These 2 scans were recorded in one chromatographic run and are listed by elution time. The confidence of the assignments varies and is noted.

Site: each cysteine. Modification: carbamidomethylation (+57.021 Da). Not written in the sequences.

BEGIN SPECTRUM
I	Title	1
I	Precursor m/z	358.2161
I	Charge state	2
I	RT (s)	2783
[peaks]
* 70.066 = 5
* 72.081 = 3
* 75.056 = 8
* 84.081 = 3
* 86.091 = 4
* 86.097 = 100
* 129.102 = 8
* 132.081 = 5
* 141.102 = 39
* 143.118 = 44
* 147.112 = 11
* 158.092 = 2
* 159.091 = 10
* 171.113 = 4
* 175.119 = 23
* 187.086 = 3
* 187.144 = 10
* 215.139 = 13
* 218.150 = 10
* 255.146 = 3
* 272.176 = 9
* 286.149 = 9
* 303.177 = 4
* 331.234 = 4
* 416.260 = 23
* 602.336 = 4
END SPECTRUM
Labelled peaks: no ion series assigned
Proposed sequence: no confident match

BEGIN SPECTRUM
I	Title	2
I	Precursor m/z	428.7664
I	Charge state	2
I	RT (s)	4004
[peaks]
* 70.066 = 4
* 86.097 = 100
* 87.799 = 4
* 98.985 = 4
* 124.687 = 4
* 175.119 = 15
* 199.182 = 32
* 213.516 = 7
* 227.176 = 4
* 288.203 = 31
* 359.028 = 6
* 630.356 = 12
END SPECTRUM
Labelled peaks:
- y1+ +R, 175.12
- y2+ +L, 288.20
- y5+ +LND, 630.36
- b2+ +LL, 227.18
- a2+, 199.18
- L/I immonium, 86.10
Proposed sequence: LLLNDLR
Confidence: toss-up

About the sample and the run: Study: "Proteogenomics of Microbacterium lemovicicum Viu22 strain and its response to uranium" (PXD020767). Source organism: Microbacterium sp. LEw-1055. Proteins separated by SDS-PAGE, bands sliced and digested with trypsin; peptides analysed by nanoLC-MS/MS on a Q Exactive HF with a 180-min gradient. Sample details: strain: Viu22. Enzyme: trypsin. Measurements were performed with Q Exactive HF as the instrument.